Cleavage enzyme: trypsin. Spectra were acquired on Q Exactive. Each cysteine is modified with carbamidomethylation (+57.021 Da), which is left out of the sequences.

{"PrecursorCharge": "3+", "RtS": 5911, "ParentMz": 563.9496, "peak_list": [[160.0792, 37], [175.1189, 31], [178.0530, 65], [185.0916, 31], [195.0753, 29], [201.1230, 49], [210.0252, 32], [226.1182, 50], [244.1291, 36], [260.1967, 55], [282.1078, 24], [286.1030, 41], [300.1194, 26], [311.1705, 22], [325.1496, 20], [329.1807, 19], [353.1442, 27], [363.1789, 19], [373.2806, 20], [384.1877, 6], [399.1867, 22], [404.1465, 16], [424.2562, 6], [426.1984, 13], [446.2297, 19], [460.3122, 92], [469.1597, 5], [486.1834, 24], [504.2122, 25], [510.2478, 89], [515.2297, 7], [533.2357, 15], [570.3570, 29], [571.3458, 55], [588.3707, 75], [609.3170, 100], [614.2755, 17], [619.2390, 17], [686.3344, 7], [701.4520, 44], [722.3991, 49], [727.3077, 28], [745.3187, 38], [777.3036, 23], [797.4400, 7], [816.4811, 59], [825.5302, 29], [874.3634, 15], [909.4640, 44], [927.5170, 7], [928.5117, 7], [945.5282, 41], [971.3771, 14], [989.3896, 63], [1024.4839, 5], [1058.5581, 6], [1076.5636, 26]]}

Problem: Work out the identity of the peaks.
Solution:
ion	m/z
y2	260.1967
y3	373.2806
y4	460.3122
y5	588.3707
y6	701.4520
y7	816.4811
y8	945.5282
y9	1076.5636
b3	300.1194
b5	486.1834
b6	614.2755
b7	745.3187
b8	874.3634
b9	989.3896
y5-H2O	570.3570
y5-NH3	571.3458
y8-H2O	927.5170
y9-H2O	1058.5581
b2-H2O	195.0753
b3-H2O	282.1078
b4-H2O	353.1442
b5-NH3	469.1597
b7-H2O	727.3077
b9-H2O	971.3771
a2	185.0916
int SL	201.1230
int DK	244.1291
int LQS-H2O	311.1705
int LQS	329.1807
int DKME	504.2122

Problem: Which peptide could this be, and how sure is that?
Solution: [Gln->pyro-Glu]-QTSADKMEDLQSLLK
P(correct): 99%